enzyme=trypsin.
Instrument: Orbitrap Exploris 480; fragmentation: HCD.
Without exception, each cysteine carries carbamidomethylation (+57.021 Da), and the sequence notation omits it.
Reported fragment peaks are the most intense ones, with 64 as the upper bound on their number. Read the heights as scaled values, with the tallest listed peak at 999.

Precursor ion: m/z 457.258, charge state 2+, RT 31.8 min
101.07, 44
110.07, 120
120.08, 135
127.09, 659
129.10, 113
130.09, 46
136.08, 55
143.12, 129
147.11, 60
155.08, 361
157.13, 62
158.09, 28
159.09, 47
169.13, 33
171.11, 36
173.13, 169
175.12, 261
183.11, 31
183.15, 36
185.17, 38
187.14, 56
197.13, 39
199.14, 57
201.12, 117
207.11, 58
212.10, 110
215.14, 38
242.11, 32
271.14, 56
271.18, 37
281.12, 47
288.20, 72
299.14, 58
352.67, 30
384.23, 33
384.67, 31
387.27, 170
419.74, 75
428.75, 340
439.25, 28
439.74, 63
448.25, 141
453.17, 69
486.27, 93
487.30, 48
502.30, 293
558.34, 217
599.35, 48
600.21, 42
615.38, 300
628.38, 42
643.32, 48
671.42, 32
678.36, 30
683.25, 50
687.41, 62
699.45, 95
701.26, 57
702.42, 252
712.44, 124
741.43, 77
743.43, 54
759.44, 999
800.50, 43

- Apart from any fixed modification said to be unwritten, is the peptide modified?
  No reportable modification.

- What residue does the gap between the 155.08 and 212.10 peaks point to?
  The two peaks differ by 57.02; this matches glycine (G), residue mass 57.02.

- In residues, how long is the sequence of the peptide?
  9 residues in total.

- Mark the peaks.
  y1 +R = 175.12; y2 +L = 288.20; y3 +V = 387.27; y4 +D = 502.30; y5 +L = 615.38; y6 +S = 702.42; y7 +G = 759.44; y8++ +P = 428.75; b2 +GP = 155.08; b3 +G = 212.10; b4 +S = 299.14; y1-NH3 = 158.09; y2-NH3 = 271.18; y7-H2O = 741.43; y8-H2O++ = 419.74; b4-H2O = 281.12; a2 = 127.09; a4 = 271.14; precursor-H2O++ = 448.25; int(SL-CO) = 173.13; int(SL-H2O) = 183.11; int(SL) = 201.12; int(PGS) = 242.11

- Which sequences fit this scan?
  - GPGSLDVLR (prob. 0.99)